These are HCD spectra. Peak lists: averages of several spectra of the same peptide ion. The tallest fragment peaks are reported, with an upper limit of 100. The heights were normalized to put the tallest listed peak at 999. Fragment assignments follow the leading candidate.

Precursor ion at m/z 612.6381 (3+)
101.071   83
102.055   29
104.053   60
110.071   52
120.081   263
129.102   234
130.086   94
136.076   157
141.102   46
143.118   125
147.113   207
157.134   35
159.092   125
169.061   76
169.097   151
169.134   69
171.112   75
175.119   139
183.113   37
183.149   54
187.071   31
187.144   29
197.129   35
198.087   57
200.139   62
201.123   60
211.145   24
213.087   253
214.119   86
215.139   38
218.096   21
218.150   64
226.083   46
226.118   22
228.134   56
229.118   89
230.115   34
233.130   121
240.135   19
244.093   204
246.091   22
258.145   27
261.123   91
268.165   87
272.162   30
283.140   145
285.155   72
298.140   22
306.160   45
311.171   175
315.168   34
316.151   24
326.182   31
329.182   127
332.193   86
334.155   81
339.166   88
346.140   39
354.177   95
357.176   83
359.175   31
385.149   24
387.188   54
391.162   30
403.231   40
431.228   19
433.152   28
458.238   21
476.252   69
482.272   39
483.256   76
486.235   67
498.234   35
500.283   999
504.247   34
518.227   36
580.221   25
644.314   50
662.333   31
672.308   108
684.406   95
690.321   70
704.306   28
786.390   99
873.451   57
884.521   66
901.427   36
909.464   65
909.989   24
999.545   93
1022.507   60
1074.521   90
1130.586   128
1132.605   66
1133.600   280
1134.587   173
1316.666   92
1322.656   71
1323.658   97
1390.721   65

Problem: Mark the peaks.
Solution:
y5 500.28
Imm-F 120.08
y1-H2O 129.10
y1 147.11
b3 244.09
internal PAN 283.14
a4 329.18
Imm-W 159.09
b6-H2O 672.31
internal PANA 354.18
y7 684.41
y1-NH3 130.09
y10 999.55
b4-H2O 339.17
y3 332.19
b4 357.18
y5-NH3 483.26
b2-H2O 169.06
b6 690.32
a5 476.25
b5-H2O 486.24
y9 884.52
y2 218.15
y2-H2O 200.14
Imm-M 104.05
y2-NH3 201.12
internal GGI 228.13
internal DSLA 387.19
b3-H2O 226.08
y4 403.23
b5 504.25
y3-NH3 315.17
b2 187.07
a6 662.33
internal SLA 272.16
a1 102.06
internal DSL 316.15
internal DSL-H2O 298.14

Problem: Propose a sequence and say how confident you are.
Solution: EGGIFWM(ox)DSLAIPANAK
Assignment confidence: 0.98

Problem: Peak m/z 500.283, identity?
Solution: Ion y5 is the peak at m/z 500.283: the last 5 residues (PANAK), charge 1+.

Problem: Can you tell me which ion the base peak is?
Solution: The ion y5 gives the peak at m/z 500.283; it corresponds to the last 5 residues (PANAK), charge 1+.

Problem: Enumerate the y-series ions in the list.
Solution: y1, y2, y3, y4, y5, y7, y9 and y10.